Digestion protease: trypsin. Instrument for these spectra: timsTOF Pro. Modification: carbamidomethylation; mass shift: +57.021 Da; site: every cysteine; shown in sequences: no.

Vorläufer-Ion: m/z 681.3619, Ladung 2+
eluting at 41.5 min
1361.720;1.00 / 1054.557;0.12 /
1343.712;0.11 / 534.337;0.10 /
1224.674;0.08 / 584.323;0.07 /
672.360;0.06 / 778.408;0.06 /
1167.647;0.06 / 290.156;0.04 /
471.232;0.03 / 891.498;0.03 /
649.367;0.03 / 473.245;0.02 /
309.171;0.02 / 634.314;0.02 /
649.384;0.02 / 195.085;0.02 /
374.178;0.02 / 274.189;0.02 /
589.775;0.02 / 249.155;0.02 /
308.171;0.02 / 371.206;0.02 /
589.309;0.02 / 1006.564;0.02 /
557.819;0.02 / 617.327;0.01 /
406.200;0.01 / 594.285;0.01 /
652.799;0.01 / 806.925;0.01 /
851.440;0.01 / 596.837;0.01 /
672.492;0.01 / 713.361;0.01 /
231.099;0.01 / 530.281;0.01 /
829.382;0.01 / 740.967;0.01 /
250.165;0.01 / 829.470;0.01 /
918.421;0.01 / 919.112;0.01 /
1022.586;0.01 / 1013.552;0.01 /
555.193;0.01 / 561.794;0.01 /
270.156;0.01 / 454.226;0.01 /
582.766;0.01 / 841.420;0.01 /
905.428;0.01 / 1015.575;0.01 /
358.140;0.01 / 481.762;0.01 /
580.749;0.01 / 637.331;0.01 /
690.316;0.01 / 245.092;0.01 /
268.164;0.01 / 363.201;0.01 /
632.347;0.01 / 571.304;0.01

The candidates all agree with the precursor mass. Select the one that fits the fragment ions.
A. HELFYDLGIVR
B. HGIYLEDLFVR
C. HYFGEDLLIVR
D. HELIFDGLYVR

Candidate B. Matches (b and y ions) = 4 for A, 13 for B, 2 for C and 2 for D.

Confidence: firm, 99%
Ions assigned:
- 274.189: y_2
- 534.337: y_4
- 649.367: y_5
- 778.408: y_6
- 891.498: y_7
- 1054.557: y_8
- 1167.647: y_9
- 1224.674: y_10
- 195.085: b_2
- 308.171: b_3
- 471.232: b_4
- 584.323: b_5
- 713.361: b_6
- 632.347: y_5-NH3
- 290.156: b_3-H2O
- 672.360: p-H2O++
- 1361.720: p
- 406.200: YLE internal